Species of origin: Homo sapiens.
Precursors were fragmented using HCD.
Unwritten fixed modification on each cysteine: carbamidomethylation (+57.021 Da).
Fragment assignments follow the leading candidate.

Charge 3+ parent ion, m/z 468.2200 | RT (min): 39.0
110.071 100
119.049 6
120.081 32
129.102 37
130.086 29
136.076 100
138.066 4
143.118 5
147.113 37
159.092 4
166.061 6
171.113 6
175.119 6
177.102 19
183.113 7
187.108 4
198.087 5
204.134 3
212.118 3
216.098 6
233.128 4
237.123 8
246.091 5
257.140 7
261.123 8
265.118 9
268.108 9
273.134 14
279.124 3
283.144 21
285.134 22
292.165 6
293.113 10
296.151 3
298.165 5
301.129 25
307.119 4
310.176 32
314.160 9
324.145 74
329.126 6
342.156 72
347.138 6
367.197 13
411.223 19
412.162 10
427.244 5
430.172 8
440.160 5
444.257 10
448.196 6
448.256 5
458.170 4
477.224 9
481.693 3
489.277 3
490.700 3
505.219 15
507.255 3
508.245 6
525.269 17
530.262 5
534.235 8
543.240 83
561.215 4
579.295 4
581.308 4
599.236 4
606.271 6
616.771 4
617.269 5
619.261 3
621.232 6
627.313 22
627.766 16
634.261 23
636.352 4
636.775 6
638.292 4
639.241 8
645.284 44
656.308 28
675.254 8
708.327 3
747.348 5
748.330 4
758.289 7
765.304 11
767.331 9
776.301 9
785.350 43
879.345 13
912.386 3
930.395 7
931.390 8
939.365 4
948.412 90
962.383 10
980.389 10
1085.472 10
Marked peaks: 136.08 (imm(Y)), 110.07 (imm(H)), 948.41 (y7), 543.24 (y8^2+), 342.16 (internal-GFH), 645.28 (y10^2+), 785.35 (y6), 147.11 (y1), 129.10 (y1-H2O), 310.18 (y2), 120.08 (imm(F)), 130.09 (y1-NH3), 656.31 (y5), 301.13 (internal-HY), 285.13 (internal-FH), 411.22 (y3), 525.27 (y4), 505.22 (internal-GFHY), 273.13 (internal-HY-CO), 293.11 (internal-YE), 412.16 (internal-HYE-H2O), 1085.47 (y8), 265.12 (internal-TY), 237.12 (internal-TY-CO), 534.24 (y8-H2O^2+), 430.17 (internal-HYE), 931.39 (y7-NH3), 257.14 (internal-FH-CO), 930.40 (y7-H2O), 448.20 (internal-FHY), 508.25 (y4-NH3), 216.10 (internal-NT), 329.13 (internal-MNT-H2O), 636.78 (y10-NH3^2+), 347.14 (internal-MNT), 171.11 (b2), 292.17 (y2-H2O), 747.35 (b6), 198.09 (internal-NT-H2O), 143.12 (a2), 246.09 (internal-MN), 617.27 (y9^2+ M+1), 561.22 (internal-HYEM), 638.29 (y5-H2O), 616.77 (y9^2+), 507.26 (y4-H2O)
Best hit: IGFHYEMNTYK, probability 0.99
Mods: none; Precursor error: -0.4 ppm; Intensity explained: 69%; Protein: Metallophosphoesterase 1 (MPPE1, Q53F39); Taxon: Homo sapiens; Precursor neutral mass: 1401.638 Da